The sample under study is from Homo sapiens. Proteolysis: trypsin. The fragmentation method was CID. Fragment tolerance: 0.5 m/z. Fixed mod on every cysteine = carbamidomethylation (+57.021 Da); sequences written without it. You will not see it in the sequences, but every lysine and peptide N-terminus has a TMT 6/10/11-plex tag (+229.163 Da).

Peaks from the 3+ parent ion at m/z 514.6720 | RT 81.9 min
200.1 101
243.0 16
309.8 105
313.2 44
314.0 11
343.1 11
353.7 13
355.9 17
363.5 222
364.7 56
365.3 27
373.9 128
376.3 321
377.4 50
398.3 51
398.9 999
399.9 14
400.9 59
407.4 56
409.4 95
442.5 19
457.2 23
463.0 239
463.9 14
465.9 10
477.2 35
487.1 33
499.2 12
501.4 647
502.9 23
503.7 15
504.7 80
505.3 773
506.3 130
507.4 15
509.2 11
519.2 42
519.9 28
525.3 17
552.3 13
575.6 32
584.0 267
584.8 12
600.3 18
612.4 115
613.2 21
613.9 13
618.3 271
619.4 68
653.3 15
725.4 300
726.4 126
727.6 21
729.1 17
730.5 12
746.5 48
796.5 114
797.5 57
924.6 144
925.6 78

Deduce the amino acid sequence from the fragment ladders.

The precursor at m/z 514.6720, charge 3+, has a neutral mass of 1540.994 Da.

With water plus a proton (19.018) as the starting point, the y ladder from the C-terminus reads:
y1 376.3: +357.3 = K(+229.16)
y2 505.3: +129.0 = E
y3 618.3: +113.0 = L/I
y4 746.5: +128.2 = Q
From the last y ion up to MH+: 795.5 = a stretch of undetermined residues

Stepping through the b ions from the N-terminus, beginning from a proton (1.007):
b(n) 612.4: +611.4 = a stretch of undetermined residues
b(n) 725.4: +113.0 = L/I
b(n) 796.5: +71.1 = A
b(n) 924.6: +128.1 = Q
From the last b ion to the whole peptide (MH+ - H2O): 599.4 = a stretch of undetermined residues

These singly charged ions give only part of the sequence: <gap 611.4>LAQLEK. L stands for leucine or isoleucine, which have the same mass.

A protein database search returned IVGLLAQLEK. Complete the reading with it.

- (+229.16)-IVGL: calculated 611.421, observed 611.4
Total: 1540.996 Da calculated, 1540.994 Da from the precursor.

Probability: 0.99
What each peak is: y1 +K (376.3); y2 +E (505.3); y3 +L (618.3); y3 2+ (309.8); y4 +Q (746.5); y4 2+ (373.9); y5 2+ +A (409.4); b4 (612.4); b5 +L (725.4); b5 2+ (363.5); b6 +A (796.5); b6 2+ (398.9); b7 +Q (924.6); b7 2+ (463.0); b9 2+ +LE (584.0); y1 iso1 (377.4); y2 iso1 (506.3); b4 iso1 (613.2); y3 iso1 (619.4); b5 iso1 (726.4); b6 iso1 (797.5); b7 iso1 (925.6)